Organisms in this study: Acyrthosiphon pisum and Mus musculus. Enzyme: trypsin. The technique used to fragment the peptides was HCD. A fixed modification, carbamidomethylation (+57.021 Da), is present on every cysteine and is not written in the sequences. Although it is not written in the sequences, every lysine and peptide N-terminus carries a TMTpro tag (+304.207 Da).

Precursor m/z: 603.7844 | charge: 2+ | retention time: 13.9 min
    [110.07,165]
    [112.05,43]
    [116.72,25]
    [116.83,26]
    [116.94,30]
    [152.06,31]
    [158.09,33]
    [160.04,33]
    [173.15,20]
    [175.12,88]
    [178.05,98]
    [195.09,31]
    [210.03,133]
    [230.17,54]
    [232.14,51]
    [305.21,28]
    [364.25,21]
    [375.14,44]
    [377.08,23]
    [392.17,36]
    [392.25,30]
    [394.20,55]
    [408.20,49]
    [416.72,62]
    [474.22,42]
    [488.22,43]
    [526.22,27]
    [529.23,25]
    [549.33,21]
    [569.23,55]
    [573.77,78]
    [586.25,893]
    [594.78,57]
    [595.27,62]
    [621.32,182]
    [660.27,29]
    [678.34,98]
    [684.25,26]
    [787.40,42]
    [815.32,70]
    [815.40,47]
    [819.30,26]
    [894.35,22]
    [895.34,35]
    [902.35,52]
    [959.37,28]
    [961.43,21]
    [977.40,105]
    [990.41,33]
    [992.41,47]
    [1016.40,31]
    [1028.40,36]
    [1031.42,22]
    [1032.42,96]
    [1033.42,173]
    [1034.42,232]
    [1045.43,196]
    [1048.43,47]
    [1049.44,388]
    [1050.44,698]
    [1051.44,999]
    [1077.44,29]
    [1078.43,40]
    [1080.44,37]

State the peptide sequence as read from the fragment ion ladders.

The precursor ion (m/z 603.7844, charge 2+) has a neutral mass of 1205.554 Da.

y ladder, starting at 19.018 for water plus a proton, read from the C-terminus:
y1 175.12: +156.10 = R
y2 232.14: +57.02 = G
y3 392.17: +160.03 = C(+57.02)
y4 529.23: +137.06 = H
y5 586.25: +57.02 = G
y? 815.32: +229.07 = possibly D + N
Step from the last y ion to MH+: 391.24 = S with the terminal +304.21

b ions read from the N-terminal end; the starting point is a proton (1.007):
b1 392.25: +391.24 = S with the terminal +304.21
b? 621.32: +229.07 = possibly D + N
b? 678.34: +57.02 = G
b? 815.40: +137.06 = H
Delta mass, final b ion to full peptide (MH+ minus water): 373.15 = an open gap

So far the sequence reads S[gap 229.07]GHCGR, with masses in place of the unread parts.

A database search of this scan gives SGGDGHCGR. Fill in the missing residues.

GGD weighs 229.070, for the gap of 229.07.
Whole peptide: calculated 1205.553 Da, measured 1205.554.

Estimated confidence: 99%
Identified fragments: 110.07 = Imm-H; 158.09 = y_1-NH3; 175.12 = y_1; 232.14 = y_2; 305.21 = whole tag; 364.25 = a_1; 375.14 = y_3-NH3; 392.17 = y_3; 392.25 = b_1; 408.20 = b_6++; 488.22 = b_7++; 529.23 = y_4; 569.23 = y_5-NH3; 586.25 = y_5; 594.78 = parent-H2O++; 595.27 = parent-NH3++; 621.32 = b_4; 678.34 = b_5; 684.25 = y_6-NH3; 787.40 = a_6; 815.32 = y_8; 815.40 = b_6